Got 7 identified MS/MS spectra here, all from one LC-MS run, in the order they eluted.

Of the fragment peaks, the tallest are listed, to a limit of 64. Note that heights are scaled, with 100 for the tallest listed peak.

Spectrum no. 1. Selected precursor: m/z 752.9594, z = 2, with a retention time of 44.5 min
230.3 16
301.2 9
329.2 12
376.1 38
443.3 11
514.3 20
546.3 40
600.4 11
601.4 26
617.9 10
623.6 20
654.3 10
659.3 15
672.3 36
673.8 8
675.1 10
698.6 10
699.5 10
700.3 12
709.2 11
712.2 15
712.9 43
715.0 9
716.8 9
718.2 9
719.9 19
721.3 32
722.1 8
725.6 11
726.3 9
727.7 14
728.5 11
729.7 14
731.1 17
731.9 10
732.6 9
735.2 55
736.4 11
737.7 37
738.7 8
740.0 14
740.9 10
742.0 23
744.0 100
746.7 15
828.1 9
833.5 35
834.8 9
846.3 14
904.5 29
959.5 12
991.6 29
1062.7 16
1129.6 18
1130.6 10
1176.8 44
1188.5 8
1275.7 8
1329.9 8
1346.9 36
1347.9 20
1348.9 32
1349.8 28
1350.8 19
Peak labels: [(301.2, "a1"), (329.2, "b1"), (376.1, "y1"), (443.3, "b2"), (514.3, "b3"), (546.3, "y2"), (601.4, "b4"), (654.3, "b5-H2O"), (672.3, "b5"), (744.0, "parent-H2O^2"), (833.5, "y5"), (846.3, "b7"), (904.5, "y6"), (959.5, "b8"), (991.6, "y7"), (1062.7, "y8"), (1129.6, "b9"), (1130.6, "b9 iso1"), (1176.8, "y9")]
Leading candidate: [TMT6plex]-VNASASSLK[Acetyl]K[TMT6plex] (0.99)
PTMs: a TMT 6/10/11-plex tag on the N-terminus, acetylation on K9 and a TMT 6/10/11-plex tag on K10
Mass error: +1.1 ppm
Species: Homo sapiens
Precursor neutral mass: 1503.904 Da
Stretches of unproven order: none

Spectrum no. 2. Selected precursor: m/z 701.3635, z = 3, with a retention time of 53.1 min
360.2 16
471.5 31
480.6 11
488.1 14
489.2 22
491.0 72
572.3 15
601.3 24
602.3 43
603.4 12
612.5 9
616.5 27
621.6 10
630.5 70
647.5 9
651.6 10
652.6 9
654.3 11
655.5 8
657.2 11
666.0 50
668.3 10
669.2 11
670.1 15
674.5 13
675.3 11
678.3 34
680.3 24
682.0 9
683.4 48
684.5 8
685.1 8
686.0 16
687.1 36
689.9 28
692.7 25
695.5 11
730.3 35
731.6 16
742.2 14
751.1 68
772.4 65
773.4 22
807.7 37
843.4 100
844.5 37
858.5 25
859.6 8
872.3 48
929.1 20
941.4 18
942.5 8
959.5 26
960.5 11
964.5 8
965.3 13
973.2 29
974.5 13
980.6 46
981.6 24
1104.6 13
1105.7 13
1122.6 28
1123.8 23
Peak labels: [(360.2, "y3"), (489.2, "y4"), (491.0, "y8^2"), (572.3, "y9^2"), (601.3, "b3"), (602.3, "y5"), (603.4, "y5 iso1"), (630.5, "b8^2"), (666.0, "b9^2"), (687.1, "y11^2"), (695.5, "parent-H2O^3"), (730.3, "b4"), (751.1, "b10^2 or y12^2"), (772.4, "y6"), (773.4, "y6 iso1"), (807.7, "b11^2 or y13^2"), (843.4, "y7"), (844.5, "y7 iso1"), (858.5, "b5"), (859.6, "b5 iso1"), (872.3, "y14^2 or b12^2"), (929.1, "b13^2"), (941.4, "b6-H2O"), (942.5, "b6-H2O iso1"), (959.5, "b6"), (960.5, "b6 iso1"), (964.5, "b14^2"), (980.6, "y8"), (981.6, "y8 iso1"), (1104.6, "b7-H2O"), (1122.6, "b7")]
Leading candidate: [TMT6plex]-EELEQTYHAK[Acetyl]LENAR (0.99)
PTMs: a TMT 6/10/11-plex tag on the N-terminus and acetylation on K10
Mass error: +2.1 ppm
Species: Homo sapiens
Precursor neutral mass: 2101.069 Da
Stretches of unproven order: E1-L3

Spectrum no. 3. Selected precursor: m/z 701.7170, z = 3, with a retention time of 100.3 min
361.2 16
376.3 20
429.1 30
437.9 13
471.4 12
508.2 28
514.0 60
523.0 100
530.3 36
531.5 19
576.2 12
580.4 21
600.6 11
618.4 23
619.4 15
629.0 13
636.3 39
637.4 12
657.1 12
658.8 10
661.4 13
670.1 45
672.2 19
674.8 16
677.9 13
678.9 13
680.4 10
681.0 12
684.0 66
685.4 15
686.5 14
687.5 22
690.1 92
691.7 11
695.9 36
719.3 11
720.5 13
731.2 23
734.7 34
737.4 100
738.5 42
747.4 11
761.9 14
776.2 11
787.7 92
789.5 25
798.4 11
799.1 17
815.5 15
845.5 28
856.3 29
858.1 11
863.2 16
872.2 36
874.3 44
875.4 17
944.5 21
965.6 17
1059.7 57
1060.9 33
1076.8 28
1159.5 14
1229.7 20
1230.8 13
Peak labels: [(361.2, "y2"), (437.9, "y6^2"), (471.4, "b2"), (508.2, "y3"), (523.0, "y7^2"), (530.3, "b8^2"), (580.4, "y8^2"), (618.4, "b3"), (636.3, "y4"), (637.4, "y4 iso1"), (658.8, "y10^2"), (684.0, "b10^2"), (695.9, "parent-H2O^3"), (719.3, "y5-H2O"), (731.2, "b4"), (734.7, "b11^2"), (737.4, "y5"), (738.5, "y5 iso1"), (789.5, "b12-H2O^2"), (798.4, "b12^2"), (845.5, "b6"), (856.3, "y6-H2O"), (863.2, "b13-H2O^2"), (872.2, "b13^2"), (874.3, "y6"), (875.4, "y6 iso1"), (944.5, "b7"), (1059.7, "b8"), (1159.5, "y8"), (1229.7, "b9"), (1230.8, "b9 iso1")]
Leading candidate: [TMT6plex]-QIFLGGVDK[Acetyl]HTQFWR (0.99)
PTMs: a TMT 6/10/11-plex tag on the N-terminus and acetylation on K9
Mass error: +1.3 ppm
Species: Homo sapiens
Precursor neutral mass: 2102.129 Da
Stretches of unproven order: Q1-I2, W14-R15

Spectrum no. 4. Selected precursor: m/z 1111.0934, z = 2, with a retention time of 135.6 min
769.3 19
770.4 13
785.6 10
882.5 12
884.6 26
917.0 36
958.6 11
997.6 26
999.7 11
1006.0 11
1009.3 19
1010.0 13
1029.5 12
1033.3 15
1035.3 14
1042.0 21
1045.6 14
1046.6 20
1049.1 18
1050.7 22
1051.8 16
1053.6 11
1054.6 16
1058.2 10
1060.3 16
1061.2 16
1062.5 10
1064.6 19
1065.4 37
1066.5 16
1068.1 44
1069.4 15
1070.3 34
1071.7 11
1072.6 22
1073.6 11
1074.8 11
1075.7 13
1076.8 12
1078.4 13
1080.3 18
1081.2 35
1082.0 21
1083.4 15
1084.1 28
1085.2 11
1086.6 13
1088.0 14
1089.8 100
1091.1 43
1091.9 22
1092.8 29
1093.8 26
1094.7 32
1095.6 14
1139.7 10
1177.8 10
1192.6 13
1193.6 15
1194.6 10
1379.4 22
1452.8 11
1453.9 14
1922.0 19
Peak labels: [(769.3, "y4"), (882.5, "y5"), (1029.5, "b7"), (1045.6, "y6"), (1192.6, "y7"), (1452.8, "b10")]
Leading candidate: [TMT6plex]-APVMNTWFYITYEK[TMT6plex] (0.90)
PTMs: a TMT 6/10/11-plex tag on the N-terminus and a TMT 6/10/11-plex tag on K14
Mass error: +1.2 ppm
Precursor neutral mass: 2220.172 Da
Stretches of unproven order: A1-W7, T11-K14

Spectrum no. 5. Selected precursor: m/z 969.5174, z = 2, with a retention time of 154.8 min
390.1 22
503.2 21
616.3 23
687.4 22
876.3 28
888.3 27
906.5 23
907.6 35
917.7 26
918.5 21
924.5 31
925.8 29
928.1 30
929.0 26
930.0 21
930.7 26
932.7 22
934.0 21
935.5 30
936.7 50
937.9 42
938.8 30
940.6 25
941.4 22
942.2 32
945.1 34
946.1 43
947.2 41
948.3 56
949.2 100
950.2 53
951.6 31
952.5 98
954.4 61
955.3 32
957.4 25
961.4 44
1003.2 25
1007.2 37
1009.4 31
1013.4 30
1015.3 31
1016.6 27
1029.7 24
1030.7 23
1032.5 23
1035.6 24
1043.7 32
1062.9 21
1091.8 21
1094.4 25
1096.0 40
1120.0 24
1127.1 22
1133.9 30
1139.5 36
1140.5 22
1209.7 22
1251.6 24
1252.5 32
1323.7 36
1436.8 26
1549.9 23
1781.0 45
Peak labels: [(390.1, "b1"), (503.2, "b2"), (616.3, "b3"), (687.4, "y5"), (961.4, "parent-NH3^2"), (1094.4, "y8"), (1251.6, "b8")]
Leading candidate: [TMT6plex]-C[Carbamidomethyl]LLNNYMIWNLVR (0.90)
PTMs: a TMT 6/10/11-plex tag on the N-terminus and carbamidomethylation on C1
Mass error: -0.8 ppm
Species: Homo sapiens
Precursor neutral mass: 1937.020 Da
Stretches of unproven order: Y6-I8, W9-R13

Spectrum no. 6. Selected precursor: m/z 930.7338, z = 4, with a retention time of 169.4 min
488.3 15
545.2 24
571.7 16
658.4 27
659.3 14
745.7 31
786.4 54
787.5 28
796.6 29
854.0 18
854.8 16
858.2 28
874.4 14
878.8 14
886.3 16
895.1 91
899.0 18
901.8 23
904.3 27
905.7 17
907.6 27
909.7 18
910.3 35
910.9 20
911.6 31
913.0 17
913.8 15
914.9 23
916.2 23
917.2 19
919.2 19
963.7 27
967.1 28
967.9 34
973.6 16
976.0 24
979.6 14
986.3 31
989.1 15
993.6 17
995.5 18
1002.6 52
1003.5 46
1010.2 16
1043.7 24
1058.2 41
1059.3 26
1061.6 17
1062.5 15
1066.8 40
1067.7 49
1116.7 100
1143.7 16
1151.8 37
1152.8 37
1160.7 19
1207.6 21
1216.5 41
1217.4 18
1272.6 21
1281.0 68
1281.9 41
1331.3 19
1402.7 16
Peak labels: [(545.2, "b3 or y4-NH3"), (658.4, "b4"), (659.3, "b4 iso1"), (786.4, "b5"), (787.5, "b5 iso1"), (796.6, "y13^2"), (910.3, "y15^2"), (916.2, "b23^3 or y24^3"), (967.1, "y16^2"), (1002.6, "y17^2"), (1061.6, "b8"), (1066.8, "y18^2"), (1151.8, "y20^2"), (1160.7, "b9"), (1216.5, "y21^2"), (1281.0, "y22^2")]
Leading candidate: [TMT6plex]-MALIQMGSVEEAVQALIDLHNHDLGENHHLR (0.99)
PTMs: a TMT 6/10/11-plex tag on the N-terminus
Mass error: +5.0 ppm
Species: Homo sapiens
Precursor neutral mass: 3718.906 Da
Stretches of unproven order: M1-I4, M6-S8, A12-V13, I17-D18, L19-R31

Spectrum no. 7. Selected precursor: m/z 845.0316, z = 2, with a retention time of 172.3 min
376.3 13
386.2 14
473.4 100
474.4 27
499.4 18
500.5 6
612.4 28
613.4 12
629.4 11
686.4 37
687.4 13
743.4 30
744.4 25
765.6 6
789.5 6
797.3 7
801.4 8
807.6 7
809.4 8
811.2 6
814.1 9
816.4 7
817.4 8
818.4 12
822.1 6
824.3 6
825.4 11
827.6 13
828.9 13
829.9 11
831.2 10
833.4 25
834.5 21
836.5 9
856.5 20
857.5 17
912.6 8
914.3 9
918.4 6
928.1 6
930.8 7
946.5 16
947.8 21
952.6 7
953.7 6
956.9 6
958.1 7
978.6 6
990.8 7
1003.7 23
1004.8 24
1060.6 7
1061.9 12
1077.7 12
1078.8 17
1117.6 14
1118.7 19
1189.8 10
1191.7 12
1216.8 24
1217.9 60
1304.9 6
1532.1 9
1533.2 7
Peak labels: [(376.3, "y1"), (386.2, "b2"), (473.4, "y2"), (474.4, "y2 iso1"), (499.4, "b3"), (500.5, "b3 iso1"), (612.4, "b4"), (613.4, "b4 iso1"), (629.4, "y4"), (686.4, "y5"), (687.4, "y5 iso1"), (743.4, "b5"), (816.4, "y6-NH3"), (833.4, "y6"), (856.5, "b6"), (946.5, "y7"), (1003.7, "b7"), (1077.7, "y8"), (1117.6, "b9"), (1216.8, "b10")]
Leading candidate: [TMT6plex]-GVLLMLFGGVPK[TMT6plex] (0.99)
PTMs: a TMT 6/10/11-plex tag on the N-terminus and a TMT 6/10/11-plex tag on K12
Mass error: +1.3 ppm
Species: Homo sapiens
Precursor neutral mass: 1688.049 Da
Stretches of unproven order: G1-V2

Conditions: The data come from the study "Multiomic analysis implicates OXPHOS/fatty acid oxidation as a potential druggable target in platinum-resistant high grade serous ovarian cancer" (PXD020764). In terms of species, the sample is from Homo sapiens. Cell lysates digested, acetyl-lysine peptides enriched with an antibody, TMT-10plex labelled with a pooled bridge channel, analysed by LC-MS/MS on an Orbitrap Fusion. Conditions of this sample: material: cells; health: high grade serous ovarian cancer; extract: acetyl-lysine peptide enrichment (acetylome); multiplexed conditions: cell line pairs (platinum-sensitive and resistant), carboplatin 8 h, 24 h or vehicle, plus bridge channel. Digestion protease: trypsin. Instrument used: Orbitrap Fusion. Fragmentation used: CID. MS2 resolution: low (0.5 m/z tolerance).